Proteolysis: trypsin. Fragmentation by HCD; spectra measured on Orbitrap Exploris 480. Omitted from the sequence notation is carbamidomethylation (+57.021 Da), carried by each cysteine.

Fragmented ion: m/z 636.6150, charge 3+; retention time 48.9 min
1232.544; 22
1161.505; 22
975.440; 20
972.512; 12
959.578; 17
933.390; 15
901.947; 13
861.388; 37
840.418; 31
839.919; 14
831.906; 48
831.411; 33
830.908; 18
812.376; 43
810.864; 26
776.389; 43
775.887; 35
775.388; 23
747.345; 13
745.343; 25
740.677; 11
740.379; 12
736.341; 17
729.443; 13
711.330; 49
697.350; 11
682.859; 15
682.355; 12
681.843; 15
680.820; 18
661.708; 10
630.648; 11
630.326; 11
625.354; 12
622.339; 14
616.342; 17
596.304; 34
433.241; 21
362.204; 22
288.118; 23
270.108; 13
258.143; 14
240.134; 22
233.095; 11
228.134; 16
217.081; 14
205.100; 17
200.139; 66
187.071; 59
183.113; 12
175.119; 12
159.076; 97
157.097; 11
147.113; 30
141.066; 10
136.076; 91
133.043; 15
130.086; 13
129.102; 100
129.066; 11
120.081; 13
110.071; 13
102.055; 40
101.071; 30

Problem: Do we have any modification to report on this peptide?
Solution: No, nothing to report.

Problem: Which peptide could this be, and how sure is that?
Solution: DATMEKAGEYTDYASQK
Assignment confidence: confident, 99%

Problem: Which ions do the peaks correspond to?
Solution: 147.113 y1, 362.204 y3, 433.241 y4, 596.304 y5, 711.330 y6, 812.376 y7, 975.440 y8, 1161.505 y10, 1232.544 y11, 680.820 y12++, 745.343 y13++, 810.864 y14++, 861.388 y15++, 187.071 b2, 288.118 b3, 933.390 b9, 129.102 y1-H2O, 130.086 y1-NH3, 258.143 y2-NH3, 736.341 y13-H2O++, 270.108 b3-H2O, 159.076 a2, 129.066 internal-AG, 200.139 internal-KA, 205.100 internal-TM-CO, 217.081 internal-TD, 233.095 internal-TM, 101.071 Imm-Q, 102.055 Imm-E, 136.076 Imm-Y